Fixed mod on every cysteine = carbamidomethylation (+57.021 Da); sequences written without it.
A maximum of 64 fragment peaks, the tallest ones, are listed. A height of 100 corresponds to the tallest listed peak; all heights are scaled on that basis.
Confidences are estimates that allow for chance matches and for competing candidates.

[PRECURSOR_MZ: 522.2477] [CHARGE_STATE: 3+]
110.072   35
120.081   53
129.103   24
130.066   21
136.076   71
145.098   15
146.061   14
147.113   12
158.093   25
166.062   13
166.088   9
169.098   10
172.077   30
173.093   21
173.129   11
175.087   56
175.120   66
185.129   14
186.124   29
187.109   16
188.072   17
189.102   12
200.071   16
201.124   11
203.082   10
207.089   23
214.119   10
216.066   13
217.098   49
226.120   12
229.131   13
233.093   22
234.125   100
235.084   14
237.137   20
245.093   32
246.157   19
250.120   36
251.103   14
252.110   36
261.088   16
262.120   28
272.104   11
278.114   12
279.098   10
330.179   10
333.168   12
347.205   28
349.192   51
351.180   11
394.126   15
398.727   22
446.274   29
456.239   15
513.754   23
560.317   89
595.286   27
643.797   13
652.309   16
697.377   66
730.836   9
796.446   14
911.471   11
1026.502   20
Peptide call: NFNYDDVHNVTAR (very strong, 99%)
Modifications: none; Molecular formula: C67H97N21O23; Calculated mass: 1563.7066 Da; Bond coverage: 11 of 12; Precursor neutral mass: 1563.721 Da
Fragment ions: 234.125 = a2 | 560.317 = y5 | 136.076 = Imm-Y | 175.120 = y1 | 697.377 = y6 | 120.081 = Imm-F | 349.192 = y6^2 | 250.120 = internal NY-CO | 252.110 = internal HN | 110.072 = Imm-H | 245.093 = b2-NH3 | 186.124 = internal NV-CO | 446.274 = y4 | 347.205 = y3 | 262.120 = b2 | 595.286 = y10^2 | 158.093 = y1-NH3 | 513.754 = y9^2 | 398.727 = y7^2 | 173.093 = internal TA | 1026.502 = y9 | 237.137 = internal VH | 246.157 = y2 | 652.309 = y11^2 | 456.239 = y8^2 | 145.098 = internal TA-CO | 394.126 = internal YDD | 796.446 = y7 | 251.103 = internal YD-CO | 229.131 = y2-NH3 | 643.797 = y11-NH3^2 | 278.114 = internal NY | 351.180 = internal VHN | 201.124 = internal VT | 911.471 = y8 | 173.129 = internal VT-CO | 214.119 = internal NV | 279.098 = internal YD | 330.179 = y3-NH3

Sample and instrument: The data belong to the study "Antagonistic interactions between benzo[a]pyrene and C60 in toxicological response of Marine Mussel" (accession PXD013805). Source organism: Mytilus galloprovincialis. Sample details: material: digestive gland. Digestion: trypsin. The mass spectrometer was LTQ Orbitrap Velos.